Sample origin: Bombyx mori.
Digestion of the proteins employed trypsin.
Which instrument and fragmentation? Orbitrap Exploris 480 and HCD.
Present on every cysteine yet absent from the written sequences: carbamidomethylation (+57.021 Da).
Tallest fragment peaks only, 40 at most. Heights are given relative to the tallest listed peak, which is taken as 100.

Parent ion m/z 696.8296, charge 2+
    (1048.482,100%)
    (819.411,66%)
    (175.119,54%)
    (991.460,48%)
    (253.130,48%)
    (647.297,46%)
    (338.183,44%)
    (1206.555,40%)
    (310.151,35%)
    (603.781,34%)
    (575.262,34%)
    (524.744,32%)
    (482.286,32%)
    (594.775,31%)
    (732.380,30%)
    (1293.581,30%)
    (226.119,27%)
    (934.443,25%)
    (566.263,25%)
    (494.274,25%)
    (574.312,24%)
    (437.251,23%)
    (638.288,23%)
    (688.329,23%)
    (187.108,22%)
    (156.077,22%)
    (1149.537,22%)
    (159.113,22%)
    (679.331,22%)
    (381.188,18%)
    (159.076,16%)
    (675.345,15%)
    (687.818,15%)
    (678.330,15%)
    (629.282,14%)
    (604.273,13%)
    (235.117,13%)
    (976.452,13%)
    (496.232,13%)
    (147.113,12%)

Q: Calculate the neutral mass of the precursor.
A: In daltons, 1391.645, from (m/z − 1.00728) × 2.

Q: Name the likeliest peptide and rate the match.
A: VSGTGGDSGTHVYR
Chance of being right: 0.99

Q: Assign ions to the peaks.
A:
- int(GT), 159.076
- a2, 159.113
- y1, 175.119
- b2, 187.108
- b3-H2O, 226.119
- y2, 338.183
- y3, 437.251
- y9²⁺, 496.232
- y10²⁺, 524.744
- y11-H2O²⁺, 566.263
- y4, 574.312
- y11²⁺, 575.262
- y12-H2O²⁺, 594.775
- y12²⁺, 603.781
- y13-H2O²⁺, 638.288
- y13²⁺, 647.297
- precursor-H2O²⁺, 687.818
- y6, 732.380
- y7, 819.411
- y8, 934.443
- y9, 991.460
- y10, 1048.482
- y11, 1149.537
- y12, 1206.555
- y13, 1293.581